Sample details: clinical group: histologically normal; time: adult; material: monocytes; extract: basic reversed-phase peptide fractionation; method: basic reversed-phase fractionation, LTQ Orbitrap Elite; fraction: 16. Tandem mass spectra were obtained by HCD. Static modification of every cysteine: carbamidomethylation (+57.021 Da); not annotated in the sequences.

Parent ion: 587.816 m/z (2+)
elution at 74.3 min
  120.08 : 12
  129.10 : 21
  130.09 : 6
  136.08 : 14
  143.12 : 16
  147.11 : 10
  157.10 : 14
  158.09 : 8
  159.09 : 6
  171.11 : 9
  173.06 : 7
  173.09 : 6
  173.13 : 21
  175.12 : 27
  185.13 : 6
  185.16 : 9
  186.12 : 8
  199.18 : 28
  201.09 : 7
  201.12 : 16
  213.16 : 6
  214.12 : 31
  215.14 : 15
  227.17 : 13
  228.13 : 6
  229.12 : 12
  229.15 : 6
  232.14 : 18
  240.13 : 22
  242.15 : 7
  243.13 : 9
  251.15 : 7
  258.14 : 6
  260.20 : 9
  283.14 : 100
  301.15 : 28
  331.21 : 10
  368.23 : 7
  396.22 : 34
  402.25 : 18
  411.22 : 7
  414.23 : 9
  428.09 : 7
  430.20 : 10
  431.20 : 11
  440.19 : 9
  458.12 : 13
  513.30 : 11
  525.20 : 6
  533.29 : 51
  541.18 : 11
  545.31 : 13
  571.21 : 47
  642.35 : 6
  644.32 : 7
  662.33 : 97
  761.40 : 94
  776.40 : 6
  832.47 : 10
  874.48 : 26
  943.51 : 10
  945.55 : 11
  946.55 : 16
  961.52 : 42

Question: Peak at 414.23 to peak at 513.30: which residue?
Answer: Observed 99.07, residue mass 99.07, matched to valine (V).

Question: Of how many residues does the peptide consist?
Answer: A total of 11 residues.

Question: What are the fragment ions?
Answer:
175.12  y1 +R
232.14  y2 +G
331.21  y3 +V
402.25  y4 +A
533.29  y5 +M
662.33  y6 +E
761.40  y7 +V
874.48  y8 +L
961.52  y9 +S
214.12  b2 +[+43.0058]-GL
301.15  b3 +S
414.23  b4 +L
513.30  b5 +V
642.35  b6 +E
158.09  y1-NH3
644.32  y6-H2O
283.14  b3-H2O
396.22  b4-H2O
186.12  a2
129.10  VG-CO internal
143.12  AV-CO internal
157.10  VG internal
171.11  AV internal
173.13  LS-CO internal
185.16  LV-CO internal
201.12  LS internal
213.16  LV internal
228.13  AVG internal
229.12  VE internal
431.20  VEMA internal

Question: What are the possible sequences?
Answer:
1) [+43.0058]-GLSLVEMAVGR | 0.99

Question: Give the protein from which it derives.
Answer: Dual specificity mitogen-activated protein kinase kinase 1 (MAP2K1, Q02750), residues 250 to 260.